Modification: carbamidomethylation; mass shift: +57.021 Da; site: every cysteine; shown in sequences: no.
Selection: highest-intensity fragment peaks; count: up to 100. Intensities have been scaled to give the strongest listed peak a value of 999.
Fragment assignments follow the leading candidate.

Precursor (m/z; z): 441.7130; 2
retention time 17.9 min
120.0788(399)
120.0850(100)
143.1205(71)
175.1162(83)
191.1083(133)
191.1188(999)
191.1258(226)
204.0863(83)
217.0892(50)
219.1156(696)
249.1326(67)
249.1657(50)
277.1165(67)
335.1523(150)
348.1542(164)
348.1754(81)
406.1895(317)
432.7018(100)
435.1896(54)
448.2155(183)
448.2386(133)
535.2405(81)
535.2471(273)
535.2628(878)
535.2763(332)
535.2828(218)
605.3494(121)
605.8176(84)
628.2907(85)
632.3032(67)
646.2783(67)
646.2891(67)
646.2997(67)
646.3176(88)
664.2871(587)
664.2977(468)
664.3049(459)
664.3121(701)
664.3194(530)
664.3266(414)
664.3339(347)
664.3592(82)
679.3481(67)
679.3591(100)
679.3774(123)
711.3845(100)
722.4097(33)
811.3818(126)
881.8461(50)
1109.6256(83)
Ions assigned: y1 at 175.1162 | y2 at 335.1523 | y3 at 448.2386 | y4 at 535.2628 | y5 at 664.3049 | y6 at 811.3818 | y6^2+ at 406.1895 | b2 at 219.1156 | b3 at 348.1542 | b4 at 435.1896 | y5-H2O at 646.2997 | a2 at 191.1188 | p-H2O^2+ at 432.7018 | internal FE at 277.1165 | imm F at 120.0788
Candidate sequences: {"AFESLCR": "90%"}
Modifications: only the fixed ones | Elemental formula: C37H59N11O12S | Calculated monoisotopic mass: 881.4065 Da | Precursor error: +5.6 ppm | Share of listed intensity explained: 43% | Precursor neutral mass: 881.411 Da

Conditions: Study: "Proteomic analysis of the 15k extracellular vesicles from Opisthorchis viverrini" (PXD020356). The sample originates from Opisthorchis viverrini. Conditions of this sample: material: extracellular vesicles pelleting at 15,000 g (microvesicles); extract: EV cargo (luminal) proteins. Protein digestion was performed with trypsin. MS used: TripleTOF 6600.